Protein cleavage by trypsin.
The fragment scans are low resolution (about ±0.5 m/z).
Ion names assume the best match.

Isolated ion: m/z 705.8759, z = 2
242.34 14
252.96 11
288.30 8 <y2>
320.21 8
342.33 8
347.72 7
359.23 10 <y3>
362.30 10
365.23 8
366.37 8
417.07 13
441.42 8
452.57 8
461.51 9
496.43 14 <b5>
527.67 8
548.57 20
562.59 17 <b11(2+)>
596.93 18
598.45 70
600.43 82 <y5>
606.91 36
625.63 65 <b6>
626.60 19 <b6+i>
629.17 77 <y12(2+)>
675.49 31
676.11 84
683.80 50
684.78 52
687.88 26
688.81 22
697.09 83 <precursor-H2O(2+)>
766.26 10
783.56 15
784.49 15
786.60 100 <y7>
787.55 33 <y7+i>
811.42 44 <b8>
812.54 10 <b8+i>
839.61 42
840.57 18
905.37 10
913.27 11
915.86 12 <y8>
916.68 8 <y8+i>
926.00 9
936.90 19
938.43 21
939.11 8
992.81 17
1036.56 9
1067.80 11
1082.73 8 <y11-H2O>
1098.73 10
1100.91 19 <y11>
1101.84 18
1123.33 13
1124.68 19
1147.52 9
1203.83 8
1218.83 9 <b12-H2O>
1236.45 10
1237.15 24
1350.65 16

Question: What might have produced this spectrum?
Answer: {"[+26.0157]-QRGGAEGELQALR": "85%", "other": "15%"}

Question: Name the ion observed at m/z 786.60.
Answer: The identity of the m/z 786.60 peak is y7: the last 7 residues (GELQALR), charge 1+.

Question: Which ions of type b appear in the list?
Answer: b5, b6, b8 and b11.

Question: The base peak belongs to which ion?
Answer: m/z 786.60: y7, the last 7 residues (GELQALR), charge 1+.

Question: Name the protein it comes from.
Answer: Plectin (PLEC, Q15149), residues 1604 to 1616.